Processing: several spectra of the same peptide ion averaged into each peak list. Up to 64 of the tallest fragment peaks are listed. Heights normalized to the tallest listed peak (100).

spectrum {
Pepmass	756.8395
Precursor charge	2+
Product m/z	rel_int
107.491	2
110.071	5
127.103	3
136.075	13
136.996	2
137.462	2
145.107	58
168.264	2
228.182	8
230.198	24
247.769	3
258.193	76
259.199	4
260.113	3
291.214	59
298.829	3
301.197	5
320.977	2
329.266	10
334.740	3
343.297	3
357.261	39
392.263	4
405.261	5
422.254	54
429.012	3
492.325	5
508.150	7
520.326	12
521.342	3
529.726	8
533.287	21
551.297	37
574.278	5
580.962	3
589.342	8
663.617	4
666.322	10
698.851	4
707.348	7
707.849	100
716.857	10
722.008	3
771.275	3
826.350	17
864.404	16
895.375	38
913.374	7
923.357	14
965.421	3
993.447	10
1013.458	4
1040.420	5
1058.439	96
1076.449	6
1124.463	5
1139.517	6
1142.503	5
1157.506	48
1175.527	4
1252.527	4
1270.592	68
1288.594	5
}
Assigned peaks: 291.214 y1; 422.254 y2; 551.297 y3; 666.322 y4; 826.350 y5; 258.193 b1; 357.261 b2; 520.326 b3; 533.287 y3-H2O; 895.375 y6-H3PO4; 1058.439 y7-H3PO4; 529.726 y7-H3PO4²⁺; 1157.506 y8-H3PO4; 589.342 b4-H3PO4; 864.404 b6-H3PO4; 993.447 b7-H3PO4; 230.198 a1; 329.266 a2; 492.325 a3; 707.849 p-H3PO4²⁺; 136.075 immonium Y; 145.107 cleaved tag; 259.199 b1+i
Match: [iTRAQ4plex]-LVYS[Phospho]C[Carbamidomethyl]DEMK[iTRAQ4plex]
Reliability: very strong
Other contenders: n/a
Formula: C56[13C]6H102N13[15N]2O22PS2 | Matched intensity: 76% | Cleavages seen: 8 of 8

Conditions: Organism of origin: Plasmodium falciparum. MS2 fragmentation method: HCD.